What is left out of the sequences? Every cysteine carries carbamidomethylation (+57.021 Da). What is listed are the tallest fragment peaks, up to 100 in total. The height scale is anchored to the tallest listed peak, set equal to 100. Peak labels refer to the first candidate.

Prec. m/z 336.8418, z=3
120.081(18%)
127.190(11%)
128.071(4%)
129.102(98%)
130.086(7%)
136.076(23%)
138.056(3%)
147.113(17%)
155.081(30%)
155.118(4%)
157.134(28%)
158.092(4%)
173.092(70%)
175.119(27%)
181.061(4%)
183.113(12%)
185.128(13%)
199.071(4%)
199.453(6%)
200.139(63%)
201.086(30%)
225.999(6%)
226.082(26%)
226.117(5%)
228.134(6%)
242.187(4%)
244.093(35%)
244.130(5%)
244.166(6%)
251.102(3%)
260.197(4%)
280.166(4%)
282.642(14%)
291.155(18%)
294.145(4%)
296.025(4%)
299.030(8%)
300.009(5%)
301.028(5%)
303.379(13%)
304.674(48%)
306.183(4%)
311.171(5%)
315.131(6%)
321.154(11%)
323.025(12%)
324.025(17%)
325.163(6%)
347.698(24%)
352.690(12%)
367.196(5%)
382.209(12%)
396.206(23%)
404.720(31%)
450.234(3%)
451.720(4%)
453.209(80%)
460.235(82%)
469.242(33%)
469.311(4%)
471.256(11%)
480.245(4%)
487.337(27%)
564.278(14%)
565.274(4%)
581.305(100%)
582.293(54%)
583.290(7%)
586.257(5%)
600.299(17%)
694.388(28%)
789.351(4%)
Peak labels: 175.119 -> y1, 453.209 -> y3, 581.305 -> y4, 291.155 -> y4++, 694.388 -> y5, 347.698 -> y5++, 404.720 -> y6++, 469.242 -> y7++, 201.086 -> b2, 315.131 -> b3, 158.092 -> y1-NH3, 321.154 -> y2-NH3, 564.278 -> y4-NH3, 282.642 -> y4-NH3++, 396.206 -> y6-NH3++, 460.235 -> y7-H2O++, 173.092 -> a2, 200.139 -> NI-CO internal, 226.082 -> EN-H2O internal, 228.134 -> NI internal, 242.187 -> IK internal, 244.093 -> EN internal, 244.130 -> KD internal, 471.256 -> NIKD internal, 136.076 -> imm(Y)
Proposed peptides: {"AENIKDYR": "99%"}
Theoretical neutral mass: 1007.5036 Da; Measured neutral mass: 1007.504 Da

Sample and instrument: Protein digestion was performed with trypsin. Which fragmentation method? HCD.